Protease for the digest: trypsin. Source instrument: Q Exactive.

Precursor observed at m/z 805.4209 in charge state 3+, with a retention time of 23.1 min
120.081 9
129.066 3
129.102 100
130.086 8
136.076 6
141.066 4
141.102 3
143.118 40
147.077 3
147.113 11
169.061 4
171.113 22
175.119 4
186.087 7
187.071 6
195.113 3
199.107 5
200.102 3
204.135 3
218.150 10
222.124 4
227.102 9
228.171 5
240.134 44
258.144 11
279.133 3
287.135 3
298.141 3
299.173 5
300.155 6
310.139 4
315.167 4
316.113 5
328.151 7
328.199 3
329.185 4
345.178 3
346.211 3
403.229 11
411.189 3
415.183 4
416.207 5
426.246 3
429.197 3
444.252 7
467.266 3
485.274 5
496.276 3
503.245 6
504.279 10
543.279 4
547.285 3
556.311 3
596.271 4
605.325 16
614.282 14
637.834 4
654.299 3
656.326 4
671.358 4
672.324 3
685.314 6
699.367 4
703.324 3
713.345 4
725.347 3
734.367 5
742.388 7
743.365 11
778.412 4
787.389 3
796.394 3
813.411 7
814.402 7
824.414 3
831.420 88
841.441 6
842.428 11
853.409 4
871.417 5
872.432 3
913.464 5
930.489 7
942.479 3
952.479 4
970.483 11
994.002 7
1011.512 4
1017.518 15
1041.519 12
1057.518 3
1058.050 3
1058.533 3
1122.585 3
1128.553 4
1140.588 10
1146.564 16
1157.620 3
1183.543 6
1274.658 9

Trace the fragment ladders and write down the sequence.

Precursor (3+) at m/z 805.4209: neutral mass 2413.241 Da.

Reading from the C-terminal end, the y series starts at water plus a proton (19.018):
y1 147.113: +128.095 = K
y2 218.150: +71.037 = A
y3 346.211: +128.061 = Q
y4 403.229: +57.018 = G
y5 504.279: +101.050 = T
y6 605.325: +101.046 = T
y7 734.367: +129.042 = E
y8 831.420: +97.053 = P
y9 930.489: +99.069 = V
y10 1017.518: +87.029 = S
y11 1146.564: +129.046 = E
y12 1274.658: +128.094 = K
Subtract the last y ion from the whole peptide (MH+): 1139.59 = a gap of unknown composition

Stepping through the b ions from the N-terminus, beginning from a proton (1.007):
b2 171.113: +170.106 = maybe A + V, or G + L/I; order not shown
b3 300.155: +129.042 = E
b5 485.274: +185.119 = maybe G + K; order not shown
b? 842.428: +357.154 = a gap of unknown composition
b? 913.464: +71.036 = A
b? 970.483: +57.019 = G
b? 1041.519: +71.036 = A
b? 1140.588: +99.069 = V

Combined: <170.106>E<185.119><357.154>AGAVKESVPETTGQAK. These steps give only the mass of each gap.

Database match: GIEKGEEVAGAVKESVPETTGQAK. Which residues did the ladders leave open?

GI accounts for the 170.106 gap (calc. 170.106).
KG accounts for the 185.119 gap (calc. 185.116).
EEV accounts for the 357.154 gap (calc. 357.154).
Whole peptide: calculated 2413.234 Da, measured 2413.241.

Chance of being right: 0.99
Fragment ions:
y1 147.113
y2 218.150
y3 346.211
y4 403.229
y5 504.279
y6 605.325
y7 734.367
y8 831.420
y9 930.489
y10 1017.518
y11 1146.564
y12 1274.658
y12 2+ 637.834
y20 2+ 994.002
y21 2+ 1058.050
b2 171.113
b3 300.155
b5 485.274
b8 842.428
b9 913.464
b10 970.483
b11 1041.519
b12 1140.588
b14 2+ 699.367
y1-H2O 129.102
y1-NH3 130.086
y3-H2O 328.199
y3-NH3 329.185
y8-H2O 813.411
y11-H2O 1128.553
y15-H2O 2+ 742.388
b5-H2O 467.266
b7-H2O 725.347
b8-H2O 824.414
b10-H2O 952.479
a2 143.118
internal-AG 129.066
internal-GE-H2O 169.061
internal-GQ 186.087
internal-GE 187.071
internal-PE-CO 199.107
internal-QA 200.102
internal-PE 227.102
internal-VK 228.171
internal-EK-H2O 240.134
internal-EK 258.144
internal-TGQ 287.135
internal-VAGA 299.173
internal-PET-H2O 310.139
internal-EKG 315.167
internal-GEE 316.113
internal-PET 328.151
internal-KES 345.178
internal-GEEV 415.183
internal-EEVA 429.197
internal-PETTGQ 614.282